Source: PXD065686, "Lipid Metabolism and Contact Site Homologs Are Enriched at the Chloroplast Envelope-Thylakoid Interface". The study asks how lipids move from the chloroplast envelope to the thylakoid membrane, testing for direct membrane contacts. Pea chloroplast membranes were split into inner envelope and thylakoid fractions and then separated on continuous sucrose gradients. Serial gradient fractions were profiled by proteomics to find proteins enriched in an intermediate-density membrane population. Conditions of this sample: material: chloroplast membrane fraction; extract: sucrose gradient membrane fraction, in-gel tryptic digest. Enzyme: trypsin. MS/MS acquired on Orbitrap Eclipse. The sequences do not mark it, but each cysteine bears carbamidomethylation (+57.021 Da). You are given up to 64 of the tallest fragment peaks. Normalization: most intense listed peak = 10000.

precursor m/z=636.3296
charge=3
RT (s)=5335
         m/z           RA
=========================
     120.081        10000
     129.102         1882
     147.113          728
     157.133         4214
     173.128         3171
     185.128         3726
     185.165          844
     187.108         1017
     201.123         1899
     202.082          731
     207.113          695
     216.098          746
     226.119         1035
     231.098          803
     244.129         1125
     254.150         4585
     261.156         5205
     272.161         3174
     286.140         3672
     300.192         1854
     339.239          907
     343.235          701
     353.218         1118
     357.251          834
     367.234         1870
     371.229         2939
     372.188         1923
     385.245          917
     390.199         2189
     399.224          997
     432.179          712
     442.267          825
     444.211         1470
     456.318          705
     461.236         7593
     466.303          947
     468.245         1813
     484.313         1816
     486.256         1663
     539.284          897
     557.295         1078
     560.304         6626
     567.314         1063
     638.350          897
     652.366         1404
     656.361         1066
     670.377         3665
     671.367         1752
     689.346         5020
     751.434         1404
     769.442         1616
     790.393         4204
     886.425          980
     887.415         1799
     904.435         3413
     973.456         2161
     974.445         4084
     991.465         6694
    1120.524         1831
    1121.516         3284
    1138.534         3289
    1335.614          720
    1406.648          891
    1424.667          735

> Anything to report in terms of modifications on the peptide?
No.

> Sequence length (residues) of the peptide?
18 amino acid residues.

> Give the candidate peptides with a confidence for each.
IASLVADVFSNTEVAENK
Probability: 99%

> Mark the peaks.
y1 147.113 | y2 261.156 | y3 390.199 | y4 461.236 | y5 560.304 | y6 689.346 | y7 790.393 | y8 904.435 | y9 991.465 | y10 1138.534 | b2 185.128 | b3 272.161 | b4 385.245 | b5 484.313 | b7 670.377 | b8 769.442 | y1-18 129.102 | y2-17 244.129 | y3-18 372.188 | y4-17 444.211 | y8-18 886.425 | y8-17 887.415 | y9-18 973.456 | y9-17 974.445 | y10-18 1120.524 | y10-17 1121.516 | y12-17 1335.614 | y13-17 1406.648 | b3-18 254.150 | b4-18 367.234 | b5-18 466.303 | b7-18 652.366 | b8-18 751.434 | a2 157.133 | a4 357.251 | a5 456.318 | int. SL-28 173.128 | int. SL 201.123 | int. SN 202.082 | int. NT 216.098 | int. TE 231.098 | int. VAD 286.140 | int. SLV 300.192 | int. ASLV 371.229 | int. LVAD 399.224 | immonium F 120.081

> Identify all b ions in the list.
b2, b3, b4, b5, b7 and b8.